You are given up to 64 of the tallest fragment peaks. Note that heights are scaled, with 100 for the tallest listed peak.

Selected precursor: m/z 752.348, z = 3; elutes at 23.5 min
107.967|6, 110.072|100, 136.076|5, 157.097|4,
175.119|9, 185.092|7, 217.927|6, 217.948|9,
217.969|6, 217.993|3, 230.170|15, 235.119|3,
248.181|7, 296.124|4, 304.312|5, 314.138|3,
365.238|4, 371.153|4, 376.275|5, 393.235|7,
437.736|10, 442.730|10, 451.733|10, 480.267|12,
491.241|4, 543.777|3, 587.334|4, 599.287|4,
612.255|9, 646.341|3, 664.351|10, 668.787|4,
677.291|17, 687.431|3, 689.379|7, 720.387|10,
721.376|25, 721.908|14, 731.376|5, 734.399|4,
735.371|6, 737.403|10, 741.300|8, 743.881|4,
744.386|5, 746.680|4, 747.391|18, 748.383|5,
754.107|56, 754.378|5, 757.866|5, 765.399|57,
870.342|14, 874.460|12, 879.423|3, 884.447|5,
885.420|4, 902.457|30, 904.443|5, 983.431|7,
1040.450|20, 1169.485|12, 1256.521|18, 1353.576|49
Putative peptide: [+229.1629]-YSPSTHPSEGLEENYC[+57.0215]R
How sure: very high
Not ruled out: nothing close
Modified residues: a TMT 6/10/11-plex tag on the N-terminus and carbamidomethylation on C16 | Elemental formula: C93[13C]4H144N25[15N]O34S | Theoretical neutral mass: 2254.0164 Da | Bond coverage: 14 of 16 | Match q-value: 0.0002 | Protein: Plasminogen (Plg, Q01177) | Protein positions: 137-153 | Protein's organism: Rattus norvegicus | Stretches of unproven order: P3-S4, Y15-C16
Assigned peaks: 110.072 (Imm-H), 765.399 (b5), 1353.576 (y11), 902.457 (b6), 1040.450 (y8), 747.391 (b5-H2O), 1256.521 (y10), 677.291 (y11 2+), 230.170 (intact tag), 870.342 (y6), 480.267 (b2), 1169.485 (y9), 874.460 (a6), 737.403 (a5), 451.733 (b6 2+), 442.730 (b6-H2O 2+), 664.351 (b4), 175.119 (y1), 612.255 (y4), 741.300 (y5), 185.092 (internal-SP), 393.235 (b1), 983.431 (y7), 884.447 (b6-H2O), 757.866 (b12 2+), 136.076 (Imm-Y), 296.124 (internal-PSE-H2O), 157.097 (internal-SP-CO), 746.680 (p-NH3 3+), 371.153 (y5 2+), 365.238 (a1), 599.287 (b9-H2O 2+), 668.787 (y11-NH3 2+), 235.119 (internal-HP), 314.138 (internal-PSE), 879.423 (b14 2+), 646.341 (b4-H2O), 543.777 (b8 2+)

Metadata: The origin of the sample is Rattus norvegicus. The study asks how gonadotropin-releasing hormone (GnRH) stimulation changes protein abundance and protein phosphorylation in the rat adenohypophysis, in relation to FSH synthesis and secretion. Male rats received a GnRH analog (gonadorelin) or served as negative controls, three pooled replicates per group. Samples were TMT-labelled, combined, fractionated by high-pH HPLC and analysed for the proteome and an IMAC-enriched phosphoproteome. Experimental condition: material: adenohypophysis; multiplexed conditions: negative control and GnRH (gonadorelin) treated. The digesting enzyme was trypsin. MS instrument: Q Exactive HF | fragmentation: HCD.